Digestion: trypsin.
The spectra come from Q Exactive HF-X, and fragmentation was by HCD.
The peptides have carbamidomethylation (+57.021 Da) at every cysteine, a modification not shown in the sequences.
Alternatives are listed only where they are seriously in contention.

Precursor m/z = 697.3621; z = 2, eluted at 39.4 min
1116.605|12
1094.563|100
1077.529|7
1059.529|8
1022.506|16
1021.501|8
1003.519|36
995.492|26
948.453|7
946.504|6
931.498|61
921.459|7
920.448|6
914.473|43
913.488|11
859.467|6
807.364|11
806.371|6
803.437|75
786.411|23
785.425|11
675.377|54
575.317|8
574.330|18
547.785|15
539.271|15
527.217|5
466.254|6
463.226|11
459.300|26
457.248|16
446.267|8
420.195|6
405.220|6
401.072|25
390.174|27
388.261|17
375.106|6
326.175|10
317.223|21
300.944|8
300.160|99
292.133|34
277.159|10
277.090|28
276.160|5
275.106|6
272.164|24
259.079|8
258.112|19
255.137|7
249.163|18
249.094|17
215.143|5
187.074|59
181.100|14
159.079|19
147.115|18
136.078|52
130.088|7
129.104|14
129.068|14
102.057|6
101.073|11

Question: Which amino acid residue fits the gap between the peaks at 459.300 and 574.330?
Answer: Spacing 115.030 -> aspartate (D), residue mass 115.027.

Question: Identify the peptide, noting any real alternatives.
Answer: DAIYQQTDAAGLK, probability 99%

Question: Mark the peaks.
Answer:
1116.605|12 unassigned
1094.563|100 y10
1077.529|7 y10-NH3
1059.529|8 unassigned
1022.506|16 unassigned
1021.501|8 unassigned
1003.519|36 unassigned
995.492|26 unassigned
948.453|7 unassigned
946.504|6 unassigned
931.498|61 y9
921.459|7 unassigned
920.448|6 unassigned
914.473|43 y9-NH3
913.488|11 y9-H2O
859.467|6 unassigned
807.364|11 unassigned
806.371|6 unassigned
803.437|75 y8
786.411|23 y8-NH3
785.425|11 y8-H2O
675.377|54 y7
575.317|8 unassigned
574.330|18 y6
547.785|15 y10^2
539.271|15 y10-NH3^2
527.217|5 unassigned
466.254|6 y9^2
463.226|11 b4
459.300|26 y5
457.248|16 y9-H2O^2
446.267|8 unassigned
420.195|6 internal-YQQ
405.220|6 internal-IYQ
401.072|25 unassigned
390.174|27 unassigned
388.261|17 y4
375.106|6 unassigned
326.175|10 unassigned
317.223|21 y3
300.944|8 unassigned
300.160|99 b3
292.133|34 internal-YQ
277.159|10 internal-IY
277.090|28 unassigned
276.160|5 unassigned
275.106|6 unassigned
272.164|24 a3
259.079|8 unassigned
258.112|19 internal-DAA
255.137|7 unassigned
249.163|18 internal-IY-CO
249.094|17 unassigned
215.143|5 unassigned
187.074|59 b2
181.100|14 unassigned
159.079|19 a2
147.115|18 y1
136.078|52 immonium Y
130.088|7 y1-NH3
129.104|14 y1-H2O
129.068|14 internal-AG
102.057|6 unassigned
101.073|11 immonium Q

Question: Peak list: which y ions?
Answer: y1, y3, y4, y5, y6, y7, y8, y9 and y10.